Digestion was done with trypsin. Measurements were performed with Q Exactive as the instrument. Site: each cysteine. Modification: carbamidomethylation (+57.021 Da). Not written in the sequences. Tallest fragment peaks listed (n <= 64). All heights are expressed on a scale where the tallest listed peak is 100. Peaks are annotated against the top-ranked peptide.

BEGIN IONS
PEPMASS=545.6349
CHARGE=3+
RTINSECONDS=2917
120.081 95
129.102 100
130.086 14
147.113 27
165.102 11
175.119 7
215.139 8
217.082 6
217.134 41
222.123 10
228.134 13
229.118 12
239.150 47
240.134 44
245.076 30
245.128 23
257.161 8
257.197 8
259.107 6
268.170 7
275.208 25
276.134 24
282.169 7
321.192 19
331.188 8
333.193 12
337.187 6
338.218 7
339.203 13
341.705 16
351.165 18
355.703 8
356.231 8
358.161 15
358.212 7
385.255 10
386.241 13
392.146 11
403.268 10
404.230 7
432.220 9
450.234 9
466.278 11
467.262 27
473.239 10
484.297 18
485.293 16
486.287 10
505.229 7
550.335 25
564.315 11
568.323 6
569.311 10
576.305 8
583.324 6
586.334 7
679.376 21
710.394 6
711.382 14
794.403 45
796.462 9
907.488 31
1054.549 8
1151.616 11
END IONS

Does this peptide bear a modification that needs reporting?
No, nothing to report.

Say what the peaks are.
* 147.113 = y1+
* 275.208 = y2+
* 403.268 = y3+
* 550.335 = y4+
* 679.376 = y5+
* 794.403 = y6+
* 907.488 = y7+
* 1054.549 = y8+
* 1151.616 = y9+
* 576.305 = y9++
* 257.161 = b2+
* 356.231 = b3+
* 129.102 = y1-H2O+
* 130.086 = y1-NH3+
* 257.197 = y2-H2O+
* 385.255 = y3-H2O+
* 386.241 = y3-NH3+
* 331.188 = y5-H2O++
* 239.150 = b2-H2O+
* 240.134 = b2-NH3+
* 120.081 = b2-H2O++
* 338.218 = b3-H2O+
* 339.203 = b3-NH3+
* 466.278 = b4-H2O+
* 467.262 = b4-NH3+
* 564.315 = b5-NH3+
* 282.169 = b5-H2O++
* 710.394 = b6-H2O+
* 711.382 = b6-NH3+
* 355.703 = b6-H2O++
* 217.082 = int. DE-CO
* 217.134 = int. PF-CO
* 228.134 = int. VQ
* 229.118 = int. LD
* 245.076 = int. DE
* 245.128 = int. PF
* 276.134 = int. FQ
* 358.161 = int. LDE
* 358.212 = int. PFL
* 392.146 = int. DEF
* 404.230 = int. FQK
* 473.239 = int. PFLD
* 505.229 = int. FLDE

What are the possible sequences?
QKVQPFLDEFQKK
Match probability: 99%

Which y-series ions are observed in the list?
y1, y2, y3, y4, y5, y6, y7, y8 and y9.